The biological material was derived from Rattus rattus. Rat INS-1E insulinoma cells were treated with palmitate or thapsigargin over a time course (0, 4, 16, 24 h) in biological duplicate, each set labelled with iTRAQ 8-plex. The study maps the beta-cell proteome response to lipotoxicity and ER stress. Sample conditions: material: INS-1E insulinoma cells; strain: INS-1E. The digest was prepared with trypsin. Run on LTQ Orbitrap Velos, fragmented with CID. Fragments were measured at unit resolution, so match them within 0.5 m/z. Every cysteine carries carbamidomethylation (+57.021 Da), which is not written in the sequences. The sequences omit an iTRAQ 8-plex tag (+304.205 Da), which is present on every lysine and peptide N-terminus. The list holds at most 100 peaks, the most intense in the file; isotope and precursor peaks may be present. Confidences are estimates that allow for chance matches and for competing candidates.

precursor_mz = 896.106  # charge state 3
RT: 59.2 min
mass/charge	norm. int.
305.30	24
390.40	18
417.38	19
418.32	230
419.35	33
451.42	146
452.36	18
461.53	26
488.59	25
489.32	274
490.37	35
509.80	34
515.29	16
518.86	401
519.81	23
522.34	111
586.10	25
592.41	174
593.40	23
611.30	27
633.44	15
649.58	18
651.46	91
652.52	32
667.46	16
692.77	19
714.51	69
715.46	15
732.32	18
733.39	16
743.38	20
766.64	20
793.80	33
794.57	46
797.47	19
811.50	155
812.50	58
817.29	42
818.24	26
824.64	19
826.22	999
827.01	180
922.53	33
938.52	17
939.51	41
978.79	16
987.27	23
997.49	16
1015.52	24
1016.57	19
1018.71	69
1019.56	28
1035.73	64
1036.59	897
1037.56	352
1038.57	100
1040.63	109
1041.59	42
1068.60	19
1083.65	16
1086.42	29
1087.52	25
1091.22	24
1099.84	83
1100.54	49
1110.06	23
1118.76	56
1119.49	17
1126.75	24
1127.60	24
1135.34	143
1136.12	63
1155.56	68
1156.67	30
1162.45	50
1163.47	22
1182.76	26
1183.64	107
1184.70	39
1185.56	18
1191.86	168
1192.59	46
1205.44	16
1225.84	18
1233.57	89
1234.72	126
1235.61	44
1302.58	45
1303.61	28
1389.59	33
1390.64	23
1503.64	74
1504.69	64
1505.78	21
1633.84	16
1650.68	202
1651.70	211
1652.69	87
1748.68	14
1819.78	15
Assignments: b1 (418.32), b1 isotope (419.35), y1 (451.42), y1 isotope (452.36), b2 (489.32), b2 isotope (490.37), y6 2+ (518.86), y2 (522.34), y7 2+ (592.41), y3 (651.46), y3 isotope (652.52), b4 (714.51), b4 isotope (715.46), b10-H2O 2+ (743.38), y4 (811.50), y4 isotope (812.50), b11 2+ (826.22), y5-NH3 (922.53), y5 (939.51), y13 2+ (987.27), y6 (1036.59), y6 isotope (1037.56), b6 (1040.63), b6 isotope (1041.59), y15 2+ (1099.84), b16 2+ (1118.76), y16 2+ (1135.34), b7 (1155.56), b7 isotope (1156.67), y7 (1183.64), y7 isotope (1184.70), b8 (1302.58), b8 isotope (1303.61), b9 (1389.59), b9 isotope (1390.64), b10 (1503.64), b10 isotope (1504.69), b11 (1650.68), b11 isotope (1651.70)
Matches:
1. IAPQYYDM[+15.9949]SNFPQCEAK (0.99)
Elemental formula: C105[13C]14H180N28[15N]2O36S2 | Calculated monoisotopic mass: 2685.3028 Da | Bonds covered: 14 of 16 | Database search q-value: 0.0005 | Neutral mass: 2685.296 Da